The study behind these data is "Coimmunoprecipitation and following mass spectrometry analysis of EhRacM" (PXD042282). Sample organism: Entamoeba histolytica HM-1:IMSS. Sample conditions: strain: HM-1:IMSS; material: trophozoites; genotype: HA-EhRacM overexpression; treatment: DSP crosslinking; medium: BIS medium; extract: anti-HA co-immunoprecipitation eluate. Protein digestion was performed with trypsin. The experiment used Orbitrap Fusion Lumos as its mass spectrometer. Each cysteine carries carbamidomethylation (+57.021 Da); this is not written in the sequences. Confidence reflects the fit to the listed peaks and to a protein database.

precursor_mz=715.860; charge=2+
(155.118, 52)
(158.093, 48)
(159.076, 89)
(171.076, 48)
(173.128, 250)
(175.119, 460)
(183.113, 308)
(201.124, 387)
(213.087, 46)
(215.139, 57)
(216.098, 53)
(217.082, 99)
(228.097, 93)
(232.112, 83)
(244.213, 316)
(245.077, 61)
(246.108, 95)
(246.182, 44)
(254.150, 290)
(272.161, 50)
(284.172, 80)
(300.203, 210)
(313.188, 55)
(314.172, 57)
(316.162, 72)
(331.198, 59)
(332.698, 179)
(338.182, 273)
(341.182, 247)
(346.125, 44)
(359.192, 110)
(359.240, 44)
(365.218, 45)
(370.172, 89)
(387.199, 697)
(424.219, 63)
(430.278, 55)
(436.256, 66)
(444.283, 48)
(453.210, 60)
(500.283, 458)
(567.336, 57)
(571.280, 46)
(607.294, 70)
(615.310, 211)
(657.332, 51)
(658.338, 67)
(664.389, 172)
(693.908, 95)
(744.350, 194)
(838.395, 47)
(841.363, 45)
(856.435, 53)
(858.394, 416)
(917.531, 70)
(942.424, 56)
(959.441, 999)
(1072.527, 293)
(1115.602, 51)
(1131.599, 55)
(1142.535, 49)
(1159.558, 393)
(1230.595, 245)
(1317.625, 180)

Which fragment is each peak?
- y8, 959.441
- y3, 387.199
- y1, 175.119
- y4, 500.283
- y7, 858.394
- y10, 1159.558
- b2, 201.124
- b2-H2O, 183.113
- y9, 1072.527
- b3-H2O, 254.150
- a2, 173.128
- b4-H2O, 341.182
- y11, 1230.595
- y5, 615.310
- y6, 744.350
- y12, 1317.625
- b4, 359.192
- int. ED-CO, 217.082
- int. SAS, 246.108
- int. SAS-H2O, 228.097
- int. SA, 159.076
- y3-NH3, 370.172
- y11-NH3²⁺, 607.294
- int. ED, 245.077
- a4, 331.198
- int. LT, 215.139
- y8-NH3, 942.424
- int. TN, 216.098
- b3, 272.161
- y10-NH3, 1142.535
- y1-NH3, 158.093
- y10-H2O²⁺, 571.280
- int. PD, 213.087
- y7-NH3, 841.363

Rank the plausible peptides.
LSASLTNEDIPDR
P(correct): 99%
Alternative assignments: none

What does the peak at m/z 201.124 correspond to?
At m/z 201.124 the ion is b2, which denotes the first 2 residues (LS), charge 1+.

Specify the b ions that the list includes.
b2, b3 and b4.

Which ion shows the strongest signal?
The m/z 959.441 peak is y8, meaning the last 8 residues (TNEDIPDR), charge 1+.

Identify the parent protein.
Uncharacterized protein (EHI_143620, C4M808), residues 416 to 428.